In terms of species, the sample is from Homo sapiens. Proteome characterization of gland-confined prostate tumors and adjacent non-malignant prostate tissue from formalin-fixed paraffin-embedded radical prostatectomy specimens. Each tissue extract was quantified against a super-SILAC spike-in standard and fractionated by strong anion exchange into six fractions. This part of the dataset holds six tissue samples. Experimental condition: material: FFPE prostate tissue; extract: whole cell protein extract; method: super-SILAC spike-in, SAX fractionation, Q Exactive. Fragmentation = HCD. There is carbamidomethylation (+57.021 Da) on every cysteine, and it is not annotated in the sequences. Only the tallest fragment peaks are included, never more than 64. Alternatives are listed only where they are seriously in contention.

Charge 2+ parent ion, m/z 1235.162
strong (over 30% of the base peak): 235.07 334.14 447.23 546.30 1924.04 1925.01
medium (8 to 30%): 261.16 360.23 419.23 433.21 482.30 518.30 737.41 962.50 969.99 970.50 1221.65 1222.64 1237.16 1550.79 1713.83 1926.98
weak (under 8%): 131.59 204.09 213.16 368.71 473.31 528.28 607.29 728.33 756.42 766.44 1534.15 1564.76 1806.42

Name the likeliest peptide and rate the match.
SM[Oxidation]VIVPLYDTLGNEAITYIVNK
Certainty: firm, 99%

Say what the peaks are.
261.16 [y2], 360.23 [y3], 473.31 [y4], 737.41 [y6], 1221.65 [y11], 1550.79 [y14], 1924.04 [y17], 962.50 [y17²⁺], 235.07 [b2], 334.14 [b3], 447.23 [b4], 546.30 [b5], 756.42 [b7], 482.30 [b5-CH4SO], 528.28 [b5-H2O], 419.23 [a4], 518.30 [a5], 213.16 [VI internal]

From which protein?
Long-chain-fatty-acid--CoA ligase 1 (ACSL1, P33121), residues 171 to 192.